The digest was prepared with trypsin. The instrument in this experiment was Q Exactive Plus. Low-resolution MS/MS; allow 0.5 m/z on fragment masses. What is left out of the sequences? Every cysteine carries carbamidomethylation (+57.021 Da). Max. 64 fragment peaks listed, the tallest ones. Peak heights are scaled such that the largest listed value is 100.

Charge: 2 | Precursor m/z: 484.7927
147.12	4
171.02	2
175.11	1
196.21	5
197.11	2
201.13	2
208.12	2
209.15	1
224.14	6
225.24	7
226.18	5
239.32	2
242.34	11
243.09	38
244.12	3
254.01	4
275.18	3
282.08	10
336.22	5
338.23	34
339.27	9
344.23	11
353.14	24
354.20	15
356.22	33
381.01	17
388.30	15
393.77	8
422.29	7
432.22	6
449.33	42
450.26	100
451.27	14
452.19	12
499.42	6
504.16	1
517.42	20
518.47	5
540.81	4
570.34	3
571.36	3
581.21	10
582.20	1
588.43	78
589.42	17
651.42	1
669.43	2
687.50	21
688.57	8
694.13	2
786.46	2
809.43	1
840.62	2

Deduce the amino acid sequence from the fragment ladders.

The neutral mass of the precursor (m/z 484.7927, 2+) is 967.571 Da.

With water plus a proton (19.018) as the starting point, the y ladder from the C-terminus reads:
y1 147.12: +128.10 = K/Q
y2 275.18: +128.06 = K/Q
y3 388.30: +113.12 = L/I
y4 517.42: +129.12 = E
y5 588.43: +71.01 = A
y6 687.50: +99.07 = V
The gap from the last y ion to the whole peptide (MH+) is 281.08, which corresponds to an unresolved gap

In the b series, reading runs from the N-terminus and begins at a proton (1.007):
b(n) 282.08: +281.07 = an unresolved gap
b(n) 381.01: +98.93 = V
b(n) 581.21: +200.20 = a gap (could be A + E, or L/I + S, or T + V, in either order)
The whole peptide (MH+ - H2O) lies 369.36 above the last b ion, matching an unresolved gap

Combined: {281.07}VAEL(K/Q)(K/Q). These steps give only the mass of each gap. L is written for L/I.

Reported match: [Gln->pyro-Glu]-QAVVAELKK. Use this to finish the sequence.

281.07 Da is [Gln->pyro-Glu]-QAV, whose residues add up to 281.138.
Its calculated mass is 967.570 Da, and the precursor gives 967.571.

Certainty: very strong
Ion assignments: y(1) 147.12, a(3) 254.01, y(2) 275.18, b(3) 282.08, y(6)(2+) 344.23, a(4) 353.14, b(4) 381.01, y(3) 388.30, y(7)(2+) 393.77, y(4)-H2O 499.42, y(4) 517.42, y(4) M+1 518.47, y(5)-H2O 570.34, b(6) 581.21, b(6) M+1 582.20, y(5) 588.43, y(5) M+1 589.42, y(6)-H2O 669.43, y(6) 687.50, y(6) M+1 688.57, y(8)-NH3 840.62